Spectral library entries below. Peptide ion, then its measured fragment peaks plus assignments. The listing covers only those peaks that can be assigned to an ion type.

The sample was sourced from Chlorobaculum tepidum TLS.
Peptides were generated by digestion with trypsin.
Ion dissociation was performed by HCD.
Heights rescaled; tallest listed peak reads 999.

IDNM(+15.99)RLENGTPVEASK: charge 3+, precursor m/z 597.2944
630.346 : 999 (y6)
839.398 : 418 (y15²⁺ 13C)
807.397 : 371 (y15-CH4SO²⁺ 13C)
434.224 : 295 (y4)
838.899 : 287 (y15²⁺)
533.289 : 277 (y5)
234.145 : 277 (y2)
305.182 : 276 (y3)
806.901 : 238 (y15-CH4SO²⁺)
201.123 : 230 (a2)
229.118 : 226 (b2)
781.386 : 224 (y14²⁺)
326.171 : 194 (PVE internal)
315.677 : 191 (y6²⁺)
397.208 : 167 (PVEA internal)
749.385 : 149 (y14-CH4SO²⁺)
197.128 : 145 (PV internal)
646.298 : 145 (b5)
416.214 : 135 (y4-H2O)
788.413 : 131 (y8)
829.891 : 129 (y15-H2O²⁺)
366.197 : 122 (y7²⁺)
902.459 : 103 (y9)
731.391 : 94 (y7)
209.104 : 90 (y4-NH3²⁺)
216.134 : 74 (y2-H2O)
888.420 : 71 (b7)
Conf.: confident